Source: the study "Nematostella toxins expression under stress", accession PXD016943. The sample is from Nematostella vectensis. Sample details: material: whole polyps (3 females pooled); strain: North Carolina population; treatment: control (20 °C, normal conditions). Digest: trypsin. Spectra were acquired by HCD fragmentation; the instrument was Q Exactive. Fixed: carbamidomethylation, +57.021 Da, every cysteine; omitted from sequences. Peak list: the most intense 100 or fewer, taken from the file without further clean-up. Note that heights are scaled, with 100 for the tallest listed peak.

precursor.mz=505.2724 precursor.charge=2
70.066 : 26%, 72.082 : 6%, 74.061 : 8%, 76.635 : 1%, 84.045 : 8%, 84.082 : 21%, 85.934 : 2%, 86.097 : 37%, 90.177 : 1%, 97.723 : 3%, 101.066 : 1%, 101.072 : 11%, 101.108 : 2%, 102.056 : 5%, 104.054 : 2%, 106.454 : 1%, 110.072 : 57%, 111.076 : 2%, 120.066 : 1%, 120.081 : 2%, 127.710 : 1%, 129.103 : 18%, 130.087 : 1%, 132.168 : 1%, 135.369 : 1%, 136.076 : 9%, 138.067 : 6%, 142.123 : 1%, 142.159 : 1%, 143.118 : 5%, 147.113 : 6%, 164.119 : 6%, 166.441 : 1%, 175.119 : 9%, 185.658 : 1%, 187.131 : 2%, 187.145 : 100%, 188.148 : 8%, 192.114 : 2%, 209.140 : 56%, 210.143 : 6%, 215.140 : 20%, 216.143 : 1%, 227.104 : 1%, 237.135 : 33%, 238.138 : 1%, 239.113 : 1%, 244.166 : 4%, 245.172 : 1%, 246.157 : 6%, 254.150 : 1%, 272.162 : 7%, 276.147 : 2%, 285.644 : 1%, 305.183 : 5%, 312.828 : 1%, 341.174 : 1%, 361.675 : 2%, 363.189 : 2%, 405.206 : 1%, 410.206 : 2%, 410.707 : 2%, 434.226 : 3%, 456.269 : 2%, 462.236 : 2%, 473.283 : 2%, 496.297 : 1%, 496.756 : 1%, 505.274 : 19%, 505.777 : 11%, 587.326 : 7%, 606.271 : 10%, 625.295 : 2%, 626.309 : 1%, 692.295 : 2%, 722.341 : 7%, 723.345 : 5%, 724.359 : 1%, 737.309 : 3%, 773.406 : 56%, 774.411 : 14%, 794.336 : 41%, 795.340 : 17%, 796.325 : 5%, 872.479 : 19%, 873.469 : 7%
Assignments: 175.119 (y_1 +R), 473.283 (y_4 +QGI), 587.326 (y_5 +N), 773.406 (y_6 +W), 872.479 (y_7 +V), 237.135 (b_2 +HV), 722.341 (b_6), 361.675 (b_6²⁺), 405.206 (b_3-H2O), 209.140 (a_2), 496.756 (p-NH3²⁺), 505.274 (p²⁺), 72.082 (V immonium), 84.045 (Q-NH3 immonium), 86.097 (L/I immonium), 101.072 (Q immonium), 110.072 (H immonium), 111.076 (H immonium M+1), 210.143 (a_2 M+1), 238.138 (b_2 M+1), 505.777 (p²⁺ M+1), 723.345 (b_6 M+1), 774.411 (y_6 M+1)
Putative peptide: HVWNQGIR [0.98]
Mods: none
Molecular formula: C45H68N16O11
Calculated monoisotopic mass: 1008.5253 Da
Error: +4.8 ppm
Share of listed intensity explained: 48%
Bonds covered: 6 of 7
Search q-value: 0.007